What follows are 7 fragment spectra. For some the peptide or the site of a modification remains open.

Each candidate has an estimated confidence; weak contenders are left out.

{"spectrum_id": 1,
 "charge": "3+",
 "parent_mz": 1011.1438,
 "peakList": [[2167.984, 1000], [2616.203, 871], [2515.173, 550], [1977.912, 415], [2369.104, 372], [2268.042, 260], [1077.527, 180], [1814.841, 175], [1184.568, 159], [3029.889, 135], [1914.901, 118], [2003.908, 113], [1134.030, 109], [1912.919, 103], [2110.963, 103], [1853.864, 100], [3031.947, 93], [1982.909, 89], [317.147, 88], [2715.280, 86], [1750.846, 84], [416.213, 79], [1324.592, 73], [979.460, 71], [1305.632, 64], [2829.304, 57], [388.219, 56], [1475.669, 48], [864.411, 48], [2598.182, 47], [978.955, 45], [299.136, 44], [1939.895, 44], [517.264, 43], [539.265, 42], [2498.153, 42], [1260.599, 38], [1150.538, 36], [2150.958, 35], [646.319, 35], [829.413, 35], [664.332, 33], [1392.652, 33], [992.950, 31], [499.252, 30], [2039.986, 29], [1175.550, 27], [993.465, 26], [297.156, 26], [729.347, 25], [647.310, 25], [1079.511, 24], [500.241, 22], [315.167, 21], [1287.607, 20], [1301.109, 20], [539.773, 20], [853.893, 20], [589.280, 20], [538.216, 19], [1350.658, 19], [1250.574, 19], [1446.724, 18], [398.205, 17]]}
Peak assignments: {"864.411": "y7", "1077.527": "y9 +GR", "539.265": "y9++", "646.319": "y11++ +VD", "1392.652": "y12 +T", "853.893": "y15++ +NEA", "1853.864": "y16 +F", "1982.909": "y17 +E", "2110.963": "y18 +Q", "1134.030": "y20++ +VG", "1184.568": "y21++ +T", "2515.173": "y22 +F", "2616.203": "y23 +T", "2715.280": "y24 +V", "2829.304": "y25 +N", "317.147": "b3 +TTN", "416.213": "b4 +V", "517.264": "b5 +T", "664.332": "b6 +F", "2498.153": "y22-NH3", "2598.182": "y23-H2O", "299.136": "b3-H2O", "398.205": "b4-H2O", "499.252": "b5-H2O", "500.241": "b5-NH3", "647.310": "b6-NH3", "388.219": "a4", "297.156": "int. TNV-H2O", "315.167": "int. TNV"}
Proposed peptide: TTNVTFTVGQEFNEATVDGRPC[+57.0215]TSFPR, probability 99%
Calculated mass: 3030.4141 Da; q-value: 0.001; From protein: Cellular retinoic acid binding protein type II (crabp2a, Q801Y4); Location: 65-91

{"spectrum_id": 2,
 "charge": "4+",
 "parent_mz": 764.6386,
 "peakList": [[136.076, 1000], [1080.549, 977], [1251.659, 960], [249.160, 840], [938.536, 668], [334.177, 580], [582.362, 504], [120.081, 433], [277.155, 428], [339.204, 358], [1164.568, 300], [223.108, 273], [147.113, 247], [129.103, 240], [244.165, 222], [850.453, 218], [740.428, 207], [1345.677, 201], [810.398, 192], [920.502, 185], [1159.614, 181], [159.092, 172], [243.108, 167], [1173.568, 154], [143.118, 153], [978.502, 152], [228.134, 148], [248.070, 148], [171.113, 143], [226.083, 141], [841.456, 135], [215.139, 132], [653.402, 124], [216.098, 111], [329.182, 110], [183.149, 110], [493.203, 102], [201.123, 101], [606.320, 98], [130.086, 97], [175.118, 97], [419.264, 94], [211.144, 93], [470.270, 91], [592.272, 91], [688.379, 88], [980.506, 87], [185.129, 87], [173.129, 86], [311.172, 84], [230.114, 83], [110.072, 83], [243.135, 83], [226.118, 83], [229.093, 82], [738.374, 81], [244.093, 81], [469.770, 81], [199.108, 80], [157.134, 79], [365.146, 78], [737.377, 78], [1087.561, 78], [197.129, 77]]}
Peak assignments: {"147.113": "y1 +K", "244.165": "y2 +P", "582.362": "y5 +PLQ", "653.402": "y6 +A", "740.428": "y7 +S", "938.536": "y9 +PT", "469.770": "y9++", "365.146": "b3 +SYN", "493.203": "b4 +Q", "592.272": "b5 +V", "129.103": "y1-H2O", "130.086": "y1-NH3", "1159.614": "y22-NH3++", "223.108": "a2", "311.172": "int. LNT-H2O", "329.182": "int. LNT", "339.204": "int. PLQ", "136.076": "Y immonium", "470.270": "y9++ iso1"}
Proposed peptide: SYNQVESNVNNALNTLLNEPTSAPLQPK, probability 90%
Calculated mass: 3054.5258 Da; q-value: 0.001; From protein: Uncharacterized protein wu:fc34e06 (wu:fc34e06, A0AC58JRZ0)

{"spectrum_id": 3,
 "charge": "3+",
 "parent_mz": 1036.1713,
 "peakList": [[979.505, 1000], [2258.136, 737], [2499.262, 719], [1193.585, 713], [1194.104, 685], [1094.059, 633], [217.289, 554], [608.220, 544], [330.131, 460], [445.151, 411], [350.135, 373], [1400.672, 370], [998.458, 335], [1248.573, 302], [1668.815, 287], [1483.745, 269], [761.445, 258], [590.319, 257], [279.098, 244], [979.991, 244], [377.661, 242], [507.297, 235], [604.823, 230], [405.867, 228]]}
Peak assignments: {"761.445": "y7", "979.505": "y18++", "1193.585": "y22++", "2499.262": "y23 +I", "279.098": "b2 +YD", "350.135": "b3 +A", "608.220": "b5 +EE", "330.131": "int. AEE"}
Proposed peptide: YDAEEIEAEVSSDVTTEIHNIITTDAIK, probability 60%

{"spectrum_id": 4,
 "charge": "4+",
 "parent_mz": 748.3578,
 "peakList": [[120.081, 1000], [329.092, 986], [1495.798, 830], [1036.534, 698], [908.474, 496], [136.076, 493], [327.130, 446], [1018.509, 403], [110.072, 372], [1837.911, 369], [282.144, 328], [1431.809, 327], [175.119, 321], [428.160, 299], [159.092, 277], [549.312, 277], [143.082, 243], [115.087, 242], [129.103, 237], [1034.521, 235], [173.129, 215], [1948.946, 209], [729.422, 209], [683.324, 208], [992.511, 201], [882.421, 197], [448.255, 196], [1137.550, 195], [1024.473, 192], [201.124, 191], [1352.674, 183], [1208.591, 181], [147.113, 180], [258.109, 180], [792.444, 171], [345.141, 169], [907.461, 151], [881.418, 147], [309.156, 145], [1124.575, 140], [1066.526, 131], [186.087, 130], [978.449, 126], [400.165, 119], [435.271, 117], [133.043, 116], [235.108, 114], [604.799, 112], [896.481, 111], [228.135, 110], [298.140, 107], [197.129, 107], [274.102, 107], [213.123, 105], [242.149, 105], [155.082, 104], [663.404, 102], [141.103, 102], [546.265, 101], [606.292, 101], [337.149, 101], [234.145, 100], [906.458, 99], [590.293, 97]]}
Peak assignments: {"175.119": "y1 +R", "546.265": "y4 +EQN", "683.324": "y5 +H", "1024.473": "y8 +GFH", "1137.550": "y9 +L", "1208.591": "y10 +A", "604.799": "y10++", "1837.911": "y15", "329.092": "b3 +[-17.0265]-QGC[+57.0215]", "428.160": "b4 +V", "1948.946": "b17-H2O", "400.165": "a4", "242.149": "int. ALG", "435.271": "int. LLHA", "110.072": "H immonium", "120.081": "F immonium", "133.043": "C(cam) immonium", "136.076": "Y immonium"}
Proposed peptide: [-17.0265]-QGC[+57.0215]VYFSTVQHELLHALGFHHEQNR, probability 90%
Calculated mass: 2989.4042 Da; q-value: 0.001; From protein: Metalloendopeptidase (npsn, F1REP3); Location: 165-189

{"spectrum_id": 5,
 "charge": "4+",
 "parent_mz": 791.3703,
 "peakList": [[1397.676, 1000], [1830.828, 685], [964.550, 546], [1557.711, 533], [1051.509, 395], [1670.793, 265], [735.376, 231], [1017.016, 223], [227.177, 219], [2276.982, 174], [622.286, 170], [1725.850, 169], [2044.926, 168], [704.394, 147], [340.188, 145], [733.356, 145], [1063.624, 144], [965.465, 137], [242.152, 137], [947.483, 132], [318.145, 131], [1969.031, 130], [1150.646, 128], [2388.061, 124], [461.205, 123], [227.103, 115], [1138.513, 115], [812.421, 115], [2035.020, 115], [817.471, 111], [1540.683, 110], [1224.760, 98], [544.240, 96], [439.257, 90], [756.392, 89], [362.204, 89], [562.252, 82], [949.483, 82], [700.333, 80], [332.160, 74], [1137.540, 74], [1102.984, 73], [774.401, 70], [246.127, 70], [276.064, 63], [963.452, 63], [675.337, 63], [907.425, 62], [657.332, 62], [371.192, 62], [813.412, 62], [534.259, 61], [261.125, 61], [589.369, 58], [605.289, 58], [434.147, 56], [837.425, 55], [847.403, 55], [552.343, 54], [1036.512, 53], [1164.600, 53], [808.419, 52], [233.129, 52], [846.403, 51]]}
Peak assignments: {"812.421": "y7", "949.483": "y8 +H", "1036.512": "y9 +S", "1397.676": "y12 +PYT", "1557.711": "y13 +C[+57.0215]", "1670.793": "y14 +L", "1830.828": "y15 +C[+57.0215]", "2044.926": "y17 +DV", "1102.984": "y18++ +C[+57.0215]", "1138.513": "y19++ +A", "562.252": "b5", "675.337": "b6 +L", "774.401": "b7 +V", "1540.683": "y13-NH3", "318.145": "b3-H2O", "544.240": "b5-H2O", "657.332": "b6-H2O", "756.392": "b7-H2O", "534.259": "a5", "227.103": "int. PE", "227.177": "int. IL", "233.129": "int. PY-CO", "261.125": "int. PY", "276.064": "int. C[+57.0215]D", "340.188": "int. PEL", "439.257": "int. PELV", "552.343": "int. PELVL"}
Proposed peptide: STFPELVLAC[+57.0215]DVC[+57.0215]LC[+57.0215]PYTSHGHC[+57.0215]GILR, probability 99%
Calculated mass: 3161.4555 Da; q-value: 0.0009; From protein: Delta-aminolevulinic acid dehydratase (alad, Q568L9); Location: 112-138

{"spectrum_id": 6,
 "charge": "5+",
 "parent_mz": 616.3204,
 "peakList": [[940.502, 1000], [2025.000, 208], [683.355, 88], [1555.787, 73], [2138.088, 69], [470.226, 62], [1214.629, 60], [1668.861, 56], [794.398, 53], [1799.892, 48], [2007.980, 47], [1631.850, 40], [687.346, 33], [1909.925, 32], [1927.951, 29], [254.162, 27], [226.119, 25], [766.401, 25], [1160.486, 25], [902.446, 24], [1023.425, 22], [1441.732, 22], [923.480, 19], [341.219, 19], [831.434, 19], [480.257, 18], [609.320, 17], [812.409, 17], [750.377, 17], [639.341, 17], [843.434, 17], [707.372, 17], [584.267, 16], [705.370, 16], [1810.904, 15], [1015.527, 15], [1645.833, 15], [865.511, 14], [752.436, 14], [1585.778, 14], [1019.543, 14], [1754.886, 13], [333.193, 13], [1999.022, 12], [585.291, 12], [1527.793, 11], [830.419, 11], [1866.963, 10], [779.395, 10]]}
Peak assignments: {"333.193": "y2 +WK", "687.346": "y5 +PEQ", "843.434": "y6 +R", "940.502": "y7 +P", "705.370": "y12++", "639.341": "b6", "752.436": "b7 +I", "865.511": "b8 +L", "1668.861": "b15", "1866.963": "b17 +PT", "2138.088": "b20 +GVD", "923.480": "y7-NH3", "226.119": "int. PQ", "254.162": "int. PR", "470.226": "int. PTGVD", "480.257": "int. PRPE", "794.398": "int. PRPEQW"}
Proposed peptide: IPQNSVILLHAC[+57.0215]AHNPTGVDPRPEQWK, probability 90%
Calculated mass: 3076.5665 Da; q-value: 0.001; From protein: Aspartate aminotransferase (got2b, Q7ZWF5); Location: 199-225

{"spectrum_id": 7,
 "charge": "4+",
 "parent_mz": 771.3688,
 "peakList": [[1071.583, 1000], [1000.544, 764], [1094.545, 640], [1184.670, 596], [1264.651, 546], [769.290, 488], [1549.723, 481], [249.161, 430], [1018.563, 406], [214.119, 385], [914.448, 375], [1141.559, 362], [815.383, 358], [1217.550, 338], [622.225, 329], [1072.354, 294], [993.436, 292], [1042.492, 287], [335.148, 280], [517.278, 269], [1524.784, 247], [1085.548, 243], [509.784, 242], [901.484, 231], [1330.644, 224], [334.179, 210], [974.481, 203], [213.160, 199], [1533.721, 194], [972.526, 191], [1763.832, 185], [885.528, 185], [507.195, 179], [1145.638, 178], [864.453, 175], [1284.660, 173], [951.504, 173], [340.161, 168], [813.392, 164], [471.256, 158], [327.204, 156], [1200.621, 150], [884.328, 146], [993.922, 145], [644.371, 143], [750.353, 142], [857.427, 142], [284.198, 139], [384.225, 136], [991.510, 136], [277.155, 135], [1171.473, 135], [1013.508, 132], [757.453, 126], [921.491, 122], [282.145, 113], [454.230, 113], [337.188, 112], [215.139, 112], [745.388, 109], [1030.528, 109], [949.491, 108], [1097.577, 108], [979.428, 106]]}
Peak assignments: {"813.392": "y6", "1013.508": "y8 +TV", "1549.723": "y13", "1763.832": "y15 +DV", "857.427": "b8", "1085.548": "b10 +LD", "1533.721": "b14"}
Proposed peptide: TKLDSPTNLDFSDVSTNSFTVHWM[+15.9949]APR, probability 60%

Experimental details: The sample is from Danio rerio. Enzyme used for proteolysis: trypsin. The spectra were recorded on Q Exactive HF. These are deconvoluted peaks, so an ion of higher charge, the precursor included, can appear at its 1+ m/z.